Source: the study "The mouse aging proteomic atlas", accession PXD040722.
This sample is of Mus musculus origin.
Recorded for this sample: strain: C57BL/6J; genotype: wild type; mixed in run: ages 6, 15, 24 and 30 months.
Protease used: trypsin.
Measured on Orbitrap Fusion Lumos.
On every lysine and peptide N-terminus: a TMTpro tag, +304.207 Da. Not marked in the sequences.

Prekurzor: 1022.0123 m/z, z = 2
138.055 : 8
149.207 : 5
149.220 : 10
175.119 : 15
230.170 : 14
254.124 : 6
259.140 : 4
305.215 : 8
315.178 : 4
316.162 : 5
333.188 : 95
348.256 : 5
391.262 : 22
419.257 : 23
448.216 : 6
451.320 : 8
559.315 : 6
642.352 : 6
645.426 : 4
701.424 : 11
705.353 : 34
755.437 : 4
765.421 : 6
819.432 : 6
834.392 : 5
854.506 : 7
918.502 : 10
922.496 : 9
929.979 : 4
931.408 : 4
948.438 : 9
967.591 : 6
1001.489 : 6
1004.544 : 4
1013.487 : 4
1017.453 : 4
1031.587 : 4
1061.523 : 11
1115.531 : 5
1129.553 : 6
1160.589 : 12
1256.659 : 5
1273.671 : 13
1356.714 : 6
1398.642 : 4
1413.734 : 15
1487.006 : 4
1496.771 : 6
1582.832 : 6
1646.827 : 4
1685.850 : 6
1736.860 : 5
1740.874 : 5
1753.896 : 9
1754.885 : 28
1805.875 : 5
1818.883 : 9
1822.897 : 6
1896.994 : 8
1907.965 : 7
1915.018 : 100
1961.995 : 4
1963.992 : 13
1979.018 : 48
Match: NM(ox)GM(ox)IVINEGSLDGTR
Confidence: firm
Modifications: oxidation on M2 and oxidation on M4
Monoisotopic mass: 2042.0097 Da
Explained intensity: 44%
Backbone bonds with an ion: 10 of 15
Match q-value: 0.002
Source protein: Phospholipid-transporting ATPase IA (Atp8a1, P70704)
Protein positions: 705-720
Precursor neutral mass: 2042.010 Da
Fragment ions:
175.119,y1
333.188,y3
448.216,y4
705.353,y7
834.392,y8
948.438,y9
1061.523,y10
1160.589,y11
1273.671,y12
419.257,b1
259.140,y2-17
315.178,y3-18
316.162,y3-17
931.408,y9-17
1356.714,y13-64
1413.734,y14-64
559.315,b3-64
819.432,b5-64
918.502,b6-64
1031.587,b7-64
1646.827,b13-64
391.262,a1
305.215,tag ion